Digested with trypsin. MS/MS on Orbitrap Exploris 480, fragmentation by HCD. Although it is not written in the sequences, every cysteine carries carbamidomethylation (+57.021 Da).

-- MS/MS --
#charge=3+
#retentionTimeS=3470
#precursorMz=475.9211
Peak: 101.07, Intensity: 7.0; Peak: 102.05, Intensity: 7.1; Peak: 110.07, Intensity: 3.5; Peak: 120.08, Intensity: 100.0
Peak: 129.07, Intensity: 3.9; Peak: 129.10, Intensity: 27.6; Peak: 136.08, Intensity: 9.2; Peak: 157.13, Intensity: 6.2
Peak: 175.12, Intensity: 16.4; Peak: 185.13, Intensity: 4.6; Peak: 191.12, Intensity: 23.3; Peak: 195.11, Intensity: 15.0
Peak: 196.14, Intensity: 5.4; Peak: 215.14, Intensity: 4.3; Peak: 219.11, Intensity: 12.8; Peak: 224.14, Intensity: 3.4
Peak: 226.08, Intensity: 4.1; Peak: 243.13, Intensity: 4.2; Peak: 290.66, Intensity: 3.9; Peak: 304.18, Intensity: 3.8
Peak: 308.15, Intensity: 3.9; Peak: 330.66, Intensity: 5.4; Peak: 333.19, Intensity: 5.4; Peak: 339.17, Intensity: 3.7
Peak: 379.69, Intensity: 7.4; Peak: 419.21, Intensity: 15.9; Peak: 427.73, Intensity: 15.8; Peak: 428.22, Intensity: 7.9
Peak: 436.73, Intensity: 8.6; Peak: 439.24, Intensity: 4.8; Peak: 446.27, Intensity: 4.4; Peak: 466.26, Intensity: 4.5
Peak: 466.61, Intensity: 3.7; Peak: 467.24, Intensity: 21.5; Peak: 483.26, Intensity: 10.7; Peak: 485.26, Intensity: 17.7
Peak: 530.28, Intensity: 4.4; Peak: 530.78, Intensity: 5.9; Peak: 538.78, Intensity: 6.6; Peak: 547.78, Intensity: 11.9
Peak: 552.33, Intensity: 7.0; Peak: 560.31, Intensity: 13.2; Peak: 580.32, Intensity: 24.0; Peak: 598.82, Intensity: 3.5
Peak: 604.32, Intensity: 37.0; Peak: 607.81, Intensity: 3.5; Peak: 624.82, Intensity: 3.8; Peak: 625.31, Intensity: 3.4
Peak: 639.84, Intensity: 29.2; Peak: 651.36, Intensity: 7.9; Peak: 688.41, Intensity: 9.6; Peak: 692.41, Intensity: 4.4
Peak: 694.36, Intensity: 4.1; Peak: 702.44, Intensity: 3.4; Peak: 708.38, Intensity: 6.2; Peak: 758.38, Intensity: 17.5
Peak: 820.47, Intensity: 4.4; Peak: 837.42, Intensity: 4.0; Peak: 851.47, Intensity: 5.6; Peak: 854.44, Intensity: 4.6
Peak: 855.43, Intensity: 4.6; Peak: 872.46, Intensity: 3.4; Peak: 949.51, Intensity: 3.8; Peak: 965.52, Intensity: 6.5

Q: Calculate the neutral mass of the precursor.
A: M = (m/z − 1.00728) × 3 = 1424.741 Da.

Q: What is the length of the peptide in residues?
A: The peptide has 12 residues.

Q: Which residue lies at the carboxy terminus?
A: R, that is, arginine.

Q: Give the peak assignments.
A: Imm-E at 102.05, Imm-F at 120.08, Imm-Y at 136.08, internal AL-CO at 157.13, y1+ at 175.12, internal AL at 185.13, a2+ at 191.12, internal LE-CO at 215.14, b2+ at 219.11, internal LE at 243.13, y3+ at 333.19, y4+ at 446.27, y8++ at 483.26, b9-NH3++ at 538.78, y9++ at 547.78, y5+ at 560.31, y10++ at 604.32, y11++ at 639.84, y6+ at 688.41, y7+ at 851.47, y8+ at 965.52

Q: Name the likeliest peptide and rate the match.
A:
#1 FALENYKNLASR [very strong]